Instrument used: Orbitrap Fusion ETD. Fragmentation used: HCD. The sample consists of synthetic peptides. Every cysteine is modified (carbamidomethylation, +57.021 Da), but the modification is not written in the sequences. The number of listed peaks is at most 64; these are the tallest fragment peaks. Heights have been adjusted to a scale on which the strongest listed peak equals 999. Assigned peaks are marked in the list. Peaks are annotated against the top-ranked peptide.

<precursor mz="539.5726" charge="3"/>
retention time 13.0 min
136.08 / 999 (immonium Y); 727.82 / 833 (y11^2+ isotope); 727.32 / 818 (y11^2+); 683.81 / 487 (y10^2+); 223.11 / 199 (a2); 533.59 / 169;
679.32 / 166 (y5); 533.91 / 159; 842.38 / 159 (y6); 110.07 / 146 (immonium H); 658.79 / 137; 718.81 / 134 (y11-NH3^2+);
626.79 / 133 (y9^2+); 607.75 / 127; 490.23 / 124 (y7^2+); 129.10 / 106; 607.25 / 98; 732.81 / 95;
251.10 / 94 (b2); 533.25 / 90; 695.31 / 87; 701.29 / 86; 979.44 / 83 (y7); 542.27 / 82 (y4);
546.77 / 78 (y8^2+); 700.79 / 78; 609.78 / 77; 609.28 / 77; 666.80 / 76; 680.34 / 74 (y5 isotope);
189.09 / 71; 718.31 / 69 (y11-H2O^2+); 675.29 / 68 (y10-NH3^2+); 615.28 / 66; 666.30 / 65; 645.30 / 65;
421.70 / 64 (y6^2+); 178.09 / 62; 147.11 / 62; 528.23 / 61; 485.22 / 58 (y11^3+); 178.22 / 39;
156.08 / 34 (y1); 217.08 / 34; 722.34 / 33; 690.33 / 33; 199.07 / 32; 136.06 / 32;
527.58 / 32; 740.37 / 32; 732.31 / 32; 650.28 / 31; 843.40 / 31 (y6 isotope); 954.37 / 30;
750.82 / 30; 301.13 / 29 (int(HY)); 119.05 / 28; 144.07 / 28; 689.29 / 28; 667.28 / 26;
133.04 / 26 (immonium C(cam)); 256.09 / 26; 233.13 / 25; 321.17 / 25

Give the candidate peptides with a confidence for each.
YSNCLHYHERTH
Confidence: 99%